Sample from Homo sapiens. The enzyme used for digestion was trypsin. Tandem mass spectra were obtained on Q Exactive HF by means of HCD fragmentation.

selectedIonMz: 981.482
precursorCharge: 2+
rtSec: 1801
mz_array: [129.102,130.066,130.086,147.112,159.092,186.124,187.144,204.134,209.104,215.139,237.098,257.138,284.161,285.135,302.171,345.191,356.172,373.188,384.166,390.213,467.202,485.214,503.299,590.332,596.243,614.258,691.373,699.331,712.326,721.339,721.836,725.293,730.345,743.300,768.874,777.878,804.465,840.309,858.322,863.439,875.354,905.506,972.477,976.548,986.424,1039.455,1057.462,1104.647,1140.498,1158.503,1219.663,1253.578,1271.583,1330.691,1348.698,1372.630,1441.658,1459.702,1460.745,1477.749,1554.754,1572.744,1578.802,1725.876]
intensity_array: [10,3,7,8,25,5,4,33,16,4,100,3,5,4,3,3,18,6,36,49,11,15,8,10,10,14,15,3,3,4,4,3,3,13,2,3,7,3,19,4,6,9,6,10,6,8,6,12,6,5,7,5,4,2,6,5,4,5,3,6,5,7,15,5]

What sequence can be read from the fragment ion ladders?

Precursor neutral mass is 1960.949 Da (m/z 981.482, charge state 2+).

y ions in order from the C-terminus, measured from water plus a proton (19.018):
y1 147.112: +128.094 = K
y2 204.134: +57.022 = G
y3 390.213: +186.079 = W
y4 503.299: +113.086 = L/I
y5 590.332: +87.033 = S
y6 691.373: +101.041 = T
y7 804.465: +113.092 = L/I
y8 905.506: +101.041 = T
y9 976.548: +71.042 = A
y10 1104.647: +128.099 = K
y11 1219.663: +115.016 = D
y12 1348.698: +129.035 = E
y13 1477.749: +129.051 = E
y14 1578.802: +101.053 = T
y15 1725.876: +147.074 = F
Step from the last y ion to MH+: 236.08 = a stretch that the mass alone does not identify

b ions: N-terminus first, starting mass one proton (1.007):
b ion 237.098: +236.091 = a stretch that the mass alone does not identify
b ion 384.166: +147.068 = F
b ion 485.214: +101.048 = T
b ion 614.258: +129.044 = E
b ion 743.300: +129.042 = E
b ion 858.322: +115.022 = D
b ion 986.424: +128.102 = K
b ion 1057.462: +71.038 = A
b ion 1158.503: +101.041 = T
b ion 1271.583: +113.080 = L/I
b ion 1372.630: +101.047 = T
b ion 1572.744: +200.114 = possibly L/I + S, or T + V
Gap between the last b ion and the whole peptide (MH+, less water): 371.20 = a stretch that the mass alone does not identify

Combined: (236.091 Da)FTEEDKATLTSLWGK. These steps give only the mass of each gap. L is written for L/I.

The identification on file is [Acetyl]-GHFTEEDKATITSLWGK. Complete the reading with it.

236.091: [Acetyl]-GH, 236.091 by calculation
Whole peptide: calculated 1960.953 Da, measured 1960.949.

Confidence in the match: high, 99%
Labelled peaks:
| m/z | ion |
|---|---|
| 147.112 | y1 |
| 204.134 | y2 |
| 390.213 | y3 |
| 503.299 | y4 |
| 590.332 | y5 |
| 691.373 | y6 |
| 804.465 | y7 |
| 905.506 | y8 |
| 976.548 | y9 |
| 1104.647 | y10 |
| 1219.663 | y11 |
| 1348.698 | y12 |
| 1477.749 | y13 |
| 1578.802 | y14 |
| 1725.876 | y15 |
| 863.439 | y15^2 |
| 237.098 | b2 |
| 384.166 | b3 |
| 485.214 | b4 |
| 614.258 | b5 |
| 743.300 | b6 |
| 858.322 | b7 |
| 986.424 | b8 |
| 1057.462 | b9 |
| 1158.503 | b10 |
| 1271.583 | b11 |
| 1372.630 | b12 |
| 730.345 | b13^2 |
| 1572.744 | b14 |
| 129.102 | y1-H2O |
| 130.086 | y1-NH3 |
| 186.124 | y2-H2O |
| 373.188 | y3-NH3 |
| 1330.691 | y12-H2O |
| 1460.745 | y13-NH3 |
| 467.202 | b4-H2O |
| 596.243 | b5-H2O |
| 725.293 | b6-H2O |
| 840.309 | b7-H2O |
| 1039.455 | b9-H2O |
| 1140.498 | b10-H2O |
| 1253.578 | b11-H2O |
| 1441.658 | b13-H2O |
| 721.339 | b13-H2O^2 |
| 721.836 | b13-NH3^2 |
| 1554.754 | b14-H2O |
| 777.878 | b14-H2O^2 |
| 209.104 | a2 |
| 356.172 | a3 |
| 972.477 | prec-H2O^2 |
| 187.144 | int(TI-CO) |
| 215.139 | int(TI) |
| 257.138 | int(HF-CO) |
| 284.161 | int(ITS-H2O) |
| 285.135 | int(HF) |
| 302.171 | int(ITS) |
| 159.092 | Imm-W |